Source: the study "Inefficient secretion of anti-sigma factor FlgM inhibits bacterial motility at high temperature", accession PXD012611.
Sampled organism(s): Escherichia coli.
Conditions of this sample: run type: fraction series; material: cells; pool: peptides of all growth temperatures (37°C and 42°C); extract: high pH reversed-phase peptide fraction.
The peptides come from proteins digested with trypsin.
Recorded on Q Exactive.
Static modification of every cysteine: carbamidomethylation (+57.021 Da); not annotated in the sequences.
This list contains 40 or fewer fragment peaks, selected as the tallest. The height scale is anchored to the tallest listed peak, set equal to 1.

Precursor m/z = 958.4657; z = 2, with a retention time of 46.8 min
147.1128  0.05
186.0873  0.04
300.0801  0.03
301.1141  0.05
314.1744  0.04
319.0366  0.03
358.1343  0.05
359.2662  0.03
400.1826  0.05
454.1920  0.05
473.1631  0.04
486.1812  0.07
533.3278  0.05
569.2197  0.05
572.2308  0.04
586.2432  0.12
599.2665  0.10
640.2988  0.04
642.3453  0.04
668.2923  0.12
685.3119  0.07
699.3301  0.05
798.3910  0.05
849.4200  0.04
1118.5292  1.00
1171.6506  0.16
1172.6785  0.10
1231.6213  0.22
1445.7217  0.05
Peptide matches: {"LGDNADVIPGDSNDSSVLK": "99%"}
Modifications: none
Elemental formula: C79H130N22O33
Cleavages seen: 9 of 18
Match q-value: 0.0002
Protein: Voltage-gated potassium channel Kch (kch, P31069)
Location: 287-305
Taxon: Escherichia coli
Observed mass: 1914.917 Da
Annotation: {"147.1128": "y1", "186.0873": "internal-NA", "301.1141": "internal-DNA", "358.1343": "internal-GDNA", "359.2662": "y3", "400.1826": "b4", "454.1920": "b5-NH3", "533.3278": "y5", "569.2197": "b6-NH3", "586.2432": "b6", "668.2923": "b7-NH3", "685.3119": "b7", "798.3910": "b8", "849.4200": "y8", "1118.5292": "y11", "1231.6213": "y12", "1445.7217": "y14"}